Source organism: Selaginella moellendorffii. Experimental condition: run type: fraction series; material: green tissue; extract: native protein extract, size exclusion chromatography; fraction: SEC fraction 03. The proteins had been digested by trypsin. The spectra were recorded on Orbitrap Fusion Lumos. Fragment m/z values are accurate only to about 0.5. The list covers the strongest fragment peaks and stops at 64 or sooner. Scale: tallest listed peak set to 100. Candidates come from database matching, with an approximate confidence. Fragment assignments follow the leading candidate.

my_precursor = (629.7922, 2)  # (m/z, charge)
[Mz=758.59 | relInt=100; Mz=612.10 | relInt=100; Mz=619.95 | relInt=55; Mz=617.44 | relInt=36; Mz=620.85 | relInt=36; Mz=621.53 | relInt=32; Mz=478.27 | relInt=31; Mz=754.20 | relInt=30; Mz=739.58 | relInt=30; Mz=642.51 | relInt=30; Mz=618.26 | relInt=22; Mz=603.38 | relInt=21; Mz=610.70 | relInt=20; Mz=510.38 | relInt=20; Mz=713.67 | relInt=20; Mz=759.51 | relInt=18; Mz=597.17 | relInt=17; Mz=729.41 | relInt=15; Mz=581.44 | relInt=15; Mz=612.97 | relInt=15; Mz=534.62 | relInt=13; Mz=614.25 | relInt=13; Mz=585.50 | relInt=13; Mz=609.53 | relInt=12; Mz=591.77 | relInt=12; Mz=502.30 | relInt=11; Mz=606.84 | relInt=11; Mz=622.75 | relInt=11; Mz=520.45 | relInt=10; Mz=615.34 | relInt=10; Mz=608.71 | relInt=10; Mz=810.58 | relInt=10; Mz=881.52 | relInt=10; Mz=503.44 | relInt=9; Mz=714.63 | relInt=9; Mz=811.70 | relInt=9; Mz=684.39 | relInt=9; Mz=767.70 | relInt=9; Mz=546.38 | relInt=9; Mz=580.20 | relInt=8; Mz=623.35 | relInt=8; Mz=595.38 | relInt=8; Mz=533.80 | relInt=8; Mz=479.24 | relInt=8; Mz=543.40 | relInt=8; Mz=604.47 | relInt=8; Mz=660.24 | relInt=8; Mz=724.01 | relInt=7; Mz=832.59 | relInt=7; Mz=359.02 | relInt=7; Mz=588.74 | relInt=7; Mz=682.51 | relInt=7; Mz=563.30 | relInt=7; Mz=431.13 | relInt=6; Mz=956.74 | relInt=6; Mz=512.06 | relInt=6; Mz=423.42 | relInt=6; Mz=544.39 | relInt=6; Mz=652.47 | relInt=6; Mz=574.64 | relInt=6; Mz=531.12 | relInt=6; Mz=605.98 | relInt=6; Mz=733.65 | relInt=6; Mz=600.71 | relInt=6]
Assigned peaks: 423.42 is y3, 510.38 is y4, 581.44 is y5, 682.51 is y6, 739.58 is y7, 810.58 is y8, 881.52 is y9, 520.45 is b5, 563.30 is y5-H2O, 502.30 is b5-H2O
Ranking:
1) EFTAAGTASTM[+15.9949]R - confident
PTMs: oxidation on M11
Error: +3.1 ppm
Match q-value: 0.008
Stretches of unproven order: E1-T3, T10-R12